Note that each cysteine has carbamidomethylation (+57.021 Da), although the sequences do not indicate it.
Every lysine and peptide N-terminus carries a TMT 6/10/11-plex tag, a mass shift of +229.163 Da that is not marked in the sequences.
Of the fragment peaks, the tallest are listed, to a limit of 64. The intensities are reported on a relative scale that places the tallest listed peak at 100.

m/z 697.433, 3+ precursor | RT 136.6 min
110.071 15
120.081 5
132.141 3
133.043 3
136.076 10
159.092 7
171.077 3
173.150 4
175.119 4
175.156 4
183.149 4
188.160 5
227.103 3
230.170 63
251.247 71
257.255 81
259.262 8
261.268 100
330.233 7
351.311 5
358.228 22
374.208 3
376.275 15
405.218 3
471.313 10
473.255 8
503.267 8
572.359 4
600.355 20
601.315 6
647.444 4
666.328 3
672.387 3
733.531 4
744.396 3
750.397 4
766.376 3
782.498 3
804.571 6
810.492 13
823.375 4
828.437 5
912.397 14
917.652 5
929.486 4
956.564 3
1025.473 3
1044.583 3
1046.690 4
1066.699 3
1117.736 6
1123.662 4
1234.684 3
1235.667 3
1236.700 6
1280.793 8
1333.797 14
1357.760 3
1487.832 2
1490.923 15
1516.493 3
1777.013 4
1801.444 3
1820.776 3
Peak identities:
m/z 376.28: y1 +K
m/z 733.53: y2 +K
m/z 804.57: y3 +A
m/z 917.65: y4 +L
m/z 1046.69: y5 +E
m/z 1117.74: y6 +A
m/z 1280.79: y7 +Y
m/z 1490.92: y9 +PI
m/z 358.23: b1 +Q
m/z 471.31: b2 +I
m/z 600.36: b3 +E
m/z 810.49: b5 +PI
m/z 1044.58: b7 +YA
m/z 1357.76: b10 +ELA
m/z 330.23: a1
m/z 572.36: a3
m/z 782.50: a5
m/z 374.21: PIY internal
m/z 136.08: imm. Y
m/z 230.17: cleaved tag
Leading candidate: QIEPIYAELAKK, 99%
Modified residues: only the fixed ones | Explained intensity: 33% | Cleavages seen: 10 of 11 | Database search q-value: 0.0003 | Species: Mytilus galloprovincialis | Neutral mass: 2089.277 Da | Stretches of unproven order: P4-I5

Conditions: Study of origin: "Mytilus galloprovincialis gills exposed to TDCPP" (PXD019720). Sample origin: Mytilus galloprovincialis. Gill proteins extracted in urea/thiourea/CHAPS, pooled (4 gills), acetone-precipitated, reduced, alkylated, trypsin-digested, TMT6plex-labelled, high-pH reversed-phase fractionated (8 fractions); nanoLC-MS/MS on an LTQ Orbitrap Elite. Conditions of this sample: run type: fraction series; material: gills; mixed conditions: control, solvent control (acetone) and TDCPP 10 µg/L at 7 and 28 days; extract: high pH reversed-phase peptide fraction; fraction: fraction 6. Digested with trypsin. MS used: LTQ Orbitrap Elite.